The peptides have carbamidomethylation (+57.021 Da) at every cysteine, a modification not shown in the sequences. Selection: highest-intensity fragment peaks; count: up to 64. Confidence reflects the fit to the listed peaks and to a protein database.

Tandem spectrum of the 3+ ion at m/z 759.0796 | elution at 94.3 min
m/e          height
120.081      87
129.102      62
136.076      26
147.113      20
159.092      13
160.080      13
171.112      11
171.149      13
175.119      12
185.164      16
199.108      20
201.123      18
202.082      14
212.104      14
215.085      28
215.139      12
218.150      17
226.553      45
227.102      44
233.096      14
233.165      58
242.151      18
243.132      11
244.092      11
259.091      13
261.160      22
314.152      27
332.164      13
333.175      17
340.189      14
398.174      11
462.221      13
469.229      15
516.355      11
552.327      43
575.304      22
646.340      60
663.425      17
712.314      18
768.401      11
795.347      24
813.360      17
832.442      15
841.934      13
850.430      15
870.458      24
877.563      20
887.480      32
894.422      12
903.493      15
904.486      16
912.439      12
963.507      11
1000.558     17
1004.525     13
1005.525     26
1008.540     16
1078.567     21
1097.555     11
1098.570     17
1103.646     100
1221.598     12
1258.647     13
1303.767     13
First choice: IFPEIENETVPETIFGALKK
Match probability: 90%
Modified residues: none
Molecular formula: C106H167N23O32
Monoisotopic mass: 2274.2148 Da
Precursor mass error: +1.0 ppm
Share of listed intensity explained: 37%
Bonds covered: 7 of 19
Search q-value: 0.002
From protein: Rubrerythrin diiron-binding domain-containing protein (Ferpe_1144, H9UCK2)
Location: 83-102
Neutral mass: 2274.217 Da
Order taken from the database: I1-F2, P3-E8, T9-V10, P11-E12, T13-I14, G16-K19
Labelled peaks: immonium F at 120.08, y1-H2O at 129.10, y1 at 147.11, a2 at 233.17, internal GAL at 242.15, b2 at 261.16, internal PEI at 340.19, internal PEIE at 469.23, y5 at 516.36, y10(2+) at 552.33, y6 at 663.43, internal PEIENE at 712.31, y8 at 877.56, y10 at 1103.65, y12 at 1303.77

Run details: The origin of the sample is Fervidobacterium pennivorans DSM 9078. Recorded for this sample: strain: DSM 9078; genome: CP003260. The digesting enzyme was trypsin. The peptides were measured on Orbitrap Exploris 480.